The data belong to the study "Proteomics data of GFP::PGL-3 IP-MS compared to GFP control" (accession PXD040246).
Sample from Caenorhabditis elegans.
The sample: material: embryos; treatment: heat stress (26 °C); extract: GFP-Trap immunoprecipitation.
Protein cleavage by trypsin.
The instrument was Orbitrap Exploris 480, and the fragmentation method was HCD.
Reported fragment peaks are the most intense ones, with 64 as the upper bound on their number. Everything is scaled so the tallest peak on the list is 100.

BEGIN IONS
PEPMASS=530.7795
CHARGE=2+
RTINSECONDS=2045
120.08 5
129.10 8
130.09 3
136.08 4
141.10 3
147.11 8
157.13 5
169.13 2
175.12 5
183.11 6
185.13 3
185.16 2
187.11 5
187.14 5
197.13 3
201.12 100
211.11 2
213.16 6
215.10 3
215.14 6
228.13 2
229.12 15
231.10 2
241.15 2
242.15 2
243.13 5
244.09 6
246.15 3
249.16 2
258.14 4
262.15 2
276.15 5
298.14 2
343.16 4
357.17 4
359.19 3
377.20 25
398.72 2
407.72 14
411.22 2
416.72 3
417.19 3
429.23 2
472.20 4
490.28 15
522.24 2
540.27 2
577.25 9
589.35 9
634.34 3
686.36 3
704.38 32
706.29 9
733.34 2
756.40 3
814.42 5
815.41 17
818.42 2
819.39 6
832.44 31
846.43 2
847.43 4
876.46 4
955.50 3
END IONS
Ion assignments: {"y1": 147.11, "y2": 276.15, "y3": 377.20, "y4": 490.28, "y5": 589.35, "y6": 704.38, "y7": 832.44, "y7²⁺": 416.72, "b2": 229.12, "b3": 357.17, "b4": 472.20, "y1-H2O": 129.10, "y1-NH3": 130.09, "y2-H2O": 258.14, "y3-H2O": 359.19, "y7-H2O": 814.42, "y7-NH3": 815.41, "y7-H2O²⁺": 407.72, "b2-H2O": 211.11, "a2": 201.12, "internal VI-CO": 185.16, "internal DV-CO": 187.11, "internal IT-CO": 187.14, "internal IT-H2O": 197.13, "internal VI": 213.16, "internal DV": 215.10, "internal IT": 215.14, "internal TE": 231.10, "internal QD": 244.09, "internal QDV": 343.16, "internal DVIT": 429.23}
Assignment: DLQDVITEK (99%)
Chemical formula: C45H77N11O18
Monoisotopic mass: 1059.5448 Da
Bond coverage: 7 of 8
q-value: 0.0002
Taxon: Caenorhabditis elegans
Observed mass: 1059.544 Da
Stretches of unproven order: D1-L2